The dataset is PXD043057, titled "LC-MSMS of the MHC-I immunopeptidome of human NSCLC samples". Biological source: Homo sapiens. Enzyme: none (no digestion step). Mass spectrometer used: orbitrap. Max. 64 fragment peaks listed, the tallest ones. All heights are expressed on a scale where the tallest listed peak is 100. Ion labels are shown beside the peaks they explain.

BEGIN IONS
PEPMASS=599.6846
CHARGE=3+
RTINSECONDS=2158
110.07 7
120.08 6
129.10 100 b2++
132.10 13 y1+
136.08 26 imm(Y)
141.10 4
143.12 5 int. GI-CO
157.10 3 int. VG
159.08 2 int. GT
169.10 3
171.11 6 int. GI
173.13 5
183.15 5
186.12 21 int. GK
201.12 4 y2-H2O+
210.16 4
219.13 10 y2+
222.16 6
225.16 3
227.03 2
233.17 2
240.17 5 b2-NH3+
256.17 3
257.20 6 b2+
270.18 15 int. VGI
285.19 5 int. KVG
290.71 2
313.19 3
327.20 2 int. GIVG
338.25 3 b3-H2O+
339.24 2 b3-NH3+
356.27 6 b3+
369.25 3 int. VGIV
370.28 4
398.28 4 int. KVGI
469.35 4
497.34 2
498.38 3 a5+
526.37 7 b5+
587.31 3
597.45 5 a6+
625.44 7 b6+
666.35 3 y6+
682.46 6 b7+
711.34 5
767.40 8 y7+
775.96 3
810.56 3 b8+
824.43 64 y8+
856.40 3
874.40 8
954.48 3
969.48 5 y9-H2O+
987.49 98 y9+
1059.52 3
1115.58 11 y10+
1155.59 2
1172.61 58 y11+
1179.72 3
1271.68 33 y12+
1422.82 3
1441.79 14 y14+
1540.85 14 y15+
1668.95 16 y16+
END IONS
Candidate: KKVGIVGKYGTRYGASL (0.99)
Modified residues: none; Chemical formula: C82H137N23O22; Calculated monoisotopic mass: 1796.0309 Da; Precursor mass error: +0.6 ppm; Matched intensity: 86%; Cleavages seen: 12 of 16; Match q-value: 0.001; Organism: Homo sapiens; Order not shown by the fragments: G4-I5, R12-A15